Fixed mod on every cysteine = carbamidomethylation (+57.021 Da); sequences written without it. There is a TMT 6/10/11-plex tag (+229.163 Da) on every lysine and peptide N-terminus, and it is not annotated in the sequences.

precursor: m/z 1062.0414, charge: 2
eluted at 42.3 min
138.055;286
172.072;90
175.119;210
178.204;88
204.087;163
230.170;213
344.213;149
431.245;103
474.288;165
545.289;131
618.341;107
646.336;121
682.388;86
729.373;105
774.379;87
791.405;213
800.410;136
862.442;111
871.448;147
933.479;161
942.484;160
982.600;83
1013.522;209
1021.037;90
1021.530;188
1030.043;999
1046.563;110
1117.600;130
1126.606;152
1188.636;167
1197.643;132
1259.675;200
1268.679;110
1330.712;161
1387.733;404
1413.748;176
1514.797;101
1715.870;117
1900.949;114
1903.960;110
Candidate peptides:
1) NSNTM(ox)AAAALAAPSLGFDR, 99%
Modified residues: oxidation on M5 | Mass error: +0.1 ppm | Matched intensity: 72% | Protein match: Aspartate dehydrogenase domain-containing protein (Aspdh, Q9DCQ2) | Protein positions: 194-212 | Protein's organism: Mus musculus | Observed mass: 2122.068 Da
Fragment matches: 175.119 is y1 | 230.170 is tag ion | 344.213 is b1 | 431.245 is b2 | 545.289 is b3 | 618.341 is a4 | 646.336 is b4 | 729.373 is b5-CH4SO | 774.379 is y7-NH3 | 791.405 is y7 | 800.410 is b6-CH4SO | 862.442 is y8 | 871.448 is b7-CH4SO | 933.479 is y9 | 942.484 is b8-CH4SO | 1013.522 is b9-CH4SO | 1030.043 is prec-CH4SO^2 | 1046.563 is y10 | 1117.600 is y11 | 1126.606 is b10-CH4SO | 1188.636 is y12 | 1197.643 is b11-CH4SO | 1259.675 is y13 | 1268.679 is b12-CH4SO | 1330.712 is y14 | 1413.748 is y15-CH4SO | 1514.797 is y16-CH4SO | 1715.870 is y18-CH4SO

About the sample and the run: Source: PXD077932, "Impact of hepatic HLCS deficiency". Species of origin: Mus musculus. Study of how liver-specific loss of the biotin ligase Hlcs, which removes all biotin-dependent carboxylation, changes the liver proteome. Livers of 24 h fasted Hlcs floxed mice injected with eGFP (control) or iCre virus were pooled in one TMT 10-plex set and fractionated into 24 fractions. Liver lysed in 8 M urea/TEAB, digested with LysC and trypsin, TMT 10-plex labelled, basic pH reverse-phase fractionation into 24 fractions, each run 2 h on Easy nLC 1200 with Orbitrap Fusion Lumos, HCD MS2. The sample: run type: fraction series; material: liver; genotype: Hlcs floxed; time: 24 h fasted; tmt mix: eGFP-injected control and iCre-injected Hlcs liver knockout; fraction: 1. Protease used: trypsin. Which instrument and fragmentation? Orbitrap Fusion Lumos and HCD.